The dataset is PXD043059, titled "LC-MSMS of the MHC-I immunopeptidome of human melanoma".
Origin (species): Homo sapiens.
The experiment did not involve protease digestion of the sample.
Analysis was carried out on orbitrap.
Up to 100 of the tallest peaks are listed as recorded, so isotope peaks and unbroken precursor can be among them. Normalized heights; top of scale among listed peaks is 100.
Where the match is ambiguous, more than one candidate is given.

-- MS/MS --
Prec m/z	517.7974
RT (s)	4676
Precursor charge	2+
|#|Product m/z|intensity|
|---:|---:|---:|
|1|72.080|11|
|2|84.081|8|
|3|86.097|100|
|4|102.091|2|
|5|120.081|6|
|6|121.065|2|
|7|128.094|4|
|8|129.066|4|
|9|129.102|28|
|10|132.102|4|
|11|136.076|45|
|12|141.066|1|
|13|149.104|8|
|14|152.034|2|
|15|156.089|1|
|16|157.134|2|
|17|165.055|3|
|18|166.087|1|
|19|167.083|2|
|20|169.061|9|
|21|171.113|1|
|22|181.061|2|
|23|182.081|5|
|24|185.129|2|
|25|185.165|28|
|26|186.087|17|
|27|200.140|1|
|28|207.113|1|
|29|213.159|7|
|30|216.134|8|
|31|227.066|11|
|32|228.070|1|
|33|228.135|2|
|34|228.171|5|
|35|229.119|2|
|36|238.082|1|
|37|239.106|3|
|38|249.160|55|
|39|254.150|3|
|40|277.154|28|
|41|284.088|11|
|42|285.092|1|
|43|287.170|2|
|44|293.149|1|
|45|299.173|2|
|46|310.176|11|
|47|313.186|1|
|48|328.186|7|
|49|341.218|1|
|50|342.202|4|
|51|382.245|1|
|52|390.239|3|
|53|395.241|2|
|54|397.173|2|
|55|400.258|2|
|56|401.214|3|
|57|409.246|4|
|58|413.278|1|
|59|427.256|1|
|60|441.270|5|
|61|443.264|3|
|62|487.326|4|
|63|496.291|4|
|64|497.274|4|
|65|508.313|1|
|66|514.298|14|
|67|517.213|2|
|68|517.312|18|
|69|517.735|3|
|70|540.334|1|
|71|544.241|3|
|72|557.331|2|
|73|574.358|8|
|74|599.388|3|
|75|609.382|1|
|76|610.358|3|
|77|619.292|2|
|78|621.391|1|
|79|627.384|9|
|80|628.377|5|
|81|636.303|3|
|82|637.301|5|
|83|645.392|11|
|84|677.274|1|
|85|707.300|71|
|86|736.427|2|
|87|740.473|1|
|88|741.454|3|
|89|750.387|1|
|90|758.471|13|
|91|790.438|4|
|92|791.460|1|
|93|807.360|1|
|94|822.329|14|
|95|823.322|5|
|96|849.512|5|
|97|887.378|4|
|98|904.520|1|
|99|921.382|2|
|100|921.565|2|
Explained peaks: 182.081 -> y1 +Y | 310.176 -> y2 +K | 409.246 -> y3 +V | 508.313 -> y4 +V | 621.391 -> y5 +L | 736.427 -> y6 +D | 849.512 -> y7 +L | 186.087 -> b2 +GQ | 299.173 -> b3 +L | 427.256 -> b8^2 | 293.149 -> y2-NH3 | 169.061 -> b2-NH3 | 397.173 -> b4-NH3 | 328.186 -> int(DLV) | 342.202 -> int(LDL) | 441.270 -> int(LDLV) | 72.080 -> imm. V | 84.081 -> imm. K-NH3 | 86.097 -> imm. L/I | 136.076 -> imm. Y
Likeliest peptide: GQLDLVVKY - 99%
Modified residues: none | Calculated mass: 1033.5808 Da | Error: -0.5 ppm | Share of listed intensity explained: 33% | Backbone bonds with an ion: 7 of 8 | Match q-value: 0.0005
Further peaks fit a co-eluting peptide: IYLASKNLI/2 at m/z 517.82, with 132.102 -> y1 | 277.154 -> b2 | 390.239 -> b3 | 487.326 -> y4 | 574.358 -> y5 | 645.392 -> y6